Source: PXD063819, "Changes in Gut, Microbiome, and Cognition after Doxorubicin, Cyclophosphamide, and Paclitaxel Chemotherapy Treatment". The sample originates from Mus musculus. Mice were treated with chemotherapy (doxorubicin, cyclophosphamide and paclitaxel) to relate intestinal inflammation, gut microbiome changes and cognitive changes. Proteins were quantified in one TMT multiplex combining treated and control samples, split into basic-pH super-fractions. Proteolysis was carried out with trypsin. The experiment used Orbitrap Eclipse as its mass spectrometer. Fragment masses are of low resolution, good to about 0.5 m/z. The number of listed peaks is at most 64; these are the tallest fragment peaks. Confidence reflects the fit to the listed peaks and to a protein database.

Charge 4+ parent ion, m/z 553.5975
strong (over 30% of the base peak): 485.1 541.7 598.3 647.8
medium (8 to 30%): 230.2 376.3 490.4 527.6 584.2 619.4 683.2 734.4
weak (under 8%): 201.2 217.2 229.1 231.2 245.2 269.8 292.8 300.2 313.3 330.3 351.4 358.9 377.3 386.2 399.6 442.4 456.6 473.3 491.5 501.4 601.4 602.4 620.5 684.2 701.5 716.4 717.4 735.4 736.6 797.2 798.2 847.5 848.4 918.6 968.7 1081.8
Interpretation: (tmt)-K(tmt)NPLGLIVALDENK(tmt), 0.99
Modified residues: a TMT 6/10/11-plex tag on the N-terminus, a TMT 6/10/11-plex tag on K1 and a TMT 6/10/11-plex tag on K14
Formula: C92[13C]12H178N21[15N]3O27
Monoisotopic mass: 2210.3607 Da
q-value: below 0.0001
From protein: Sucrase-isomaltase, intestinal (Mgam, A0A571BF69)
Residues: 809-822
Protein's organism: Mus musculus
Measured neutral mass: 2210.361 Da
Order taken from the database: K1-N2, P3-L4
Explained peaks: 376.3 is y1, 490.4 is y2, 619.4 is y3, 734.4 is y4, 847.5 is y5, 701.5 is b2, 351.4 is b2(2+), 456.6 is b4(2+), 968.7 is b5, 485.1 is b5(2+), 1081.8 is b6, 541.7 is b6(2+), 598.3 is b7(2+), 647.8 is b8(2+), 683.2 is b9(2+), 797.2 is b11(2+), 473.3 is y2-NH3, 601.4 is y3-H2O, 716.4 is y4-H2O, 717.4 is y4-NH3, 377.3 is y1 13C, 491.5 is y2 13C, 620.5 is y3 13C, 735.4 is y4 13C, 848.4 is y5 13C